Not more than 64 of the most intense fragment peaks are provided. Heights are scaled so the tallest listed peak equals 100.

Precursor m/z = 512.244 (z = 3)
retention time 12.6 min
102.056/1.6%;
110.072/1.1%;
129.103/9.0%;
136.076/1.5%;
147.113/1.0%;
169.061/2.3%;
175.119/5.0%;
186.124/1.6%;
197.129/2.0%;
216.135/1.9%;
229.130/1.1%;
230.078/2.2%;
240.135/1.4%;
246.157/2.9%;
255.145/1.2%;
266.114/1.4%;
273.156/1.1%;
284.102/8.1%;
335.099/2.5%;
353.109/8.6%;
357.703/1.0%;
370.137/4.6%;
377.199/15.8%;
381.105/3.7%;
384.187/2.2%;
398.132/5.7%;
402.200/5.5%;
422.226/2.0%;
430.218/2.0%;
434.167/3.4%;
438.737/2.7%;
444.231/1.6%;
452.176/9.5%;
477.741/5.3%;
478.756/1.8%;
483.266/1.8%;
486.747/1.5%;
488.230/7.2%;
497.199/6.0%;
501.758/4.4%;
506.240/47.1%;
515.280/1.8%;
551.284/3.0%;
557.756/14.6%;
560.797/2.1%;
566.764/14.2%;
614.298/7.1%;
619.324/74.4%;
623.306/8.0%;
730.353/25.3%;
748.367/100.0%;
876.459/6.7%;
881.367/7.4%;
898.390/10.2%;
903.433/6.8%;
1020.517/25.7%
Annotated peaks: 175.12 [y1 +R], 246.16 [y2 +A], 377.20 [y3 +M], 506.24 [y4 +E], 619.32 [y5 +I], 748.37 [y6 +E], 876.46 [y7 +K], 438.74 [y7^2+], 1020.52 [y9 +GS], 229.13 [y2-NH3], 488.23 [y4-H2O], 730.35 [y6-H2O], 430.22 [y7-NH3^2+], 501.76 [y9-H2O^2+], 169.06 [b2-H2O], 398.13 [b4-H2O], 497.20 [b5-H2O], 898.39 [b9-H2O], 102.06 [a1], 216.14 [int. SK], 230.08 [int. DN], 255.15 [int. GSK-H2O], 273.16 [int. GSK], 402.20 [int. GSKE]
Putative peptide: EGDNVGSKEIEMAR, 0.99
Modifications: none; Chemical formula: C61H103N19O25S; Protein: Heat shock protein 90, putative (BN1205_104350, B9QJS4); Species: Toxoplasma gondii; Precursor neutral mass: 1533.710 Da; Stretches of unproven order: E1-V5, G6-S7

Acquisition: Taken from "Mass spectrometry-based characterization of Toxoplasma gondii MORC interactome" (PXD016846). Species in the dataset: Toxoplasma gondii RH and Toxoplasma gondii PRU. Sample details: genotype: HA-Flag-tagged MORC, ku80 knockout; material: parasite cell extract, affinity purified eluate gel band; treatment: anti-FLAG pull-down of MORC. Digested with trypsin.